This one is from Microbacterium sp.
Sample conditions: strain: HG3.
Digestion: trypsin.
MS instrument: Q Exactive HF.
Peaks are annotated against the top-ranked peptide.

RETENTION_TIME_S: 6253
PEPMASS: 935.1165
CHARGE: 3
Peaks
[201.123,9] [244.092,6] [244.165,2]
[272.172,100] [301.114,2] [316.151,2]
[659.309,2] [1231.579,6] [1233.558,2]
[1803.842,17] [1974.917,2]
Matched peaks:
  272.172 y2 +PR
  201.123 b2 +SL
  316.151 b3 +D
  244.092 DQ internal
  301.114 QDG internal
Rank 1: SLDQDGLPFISFGRPWGEDDIADPR
Probability correct: 60%
Could also be: something unlisted (prob. 40%)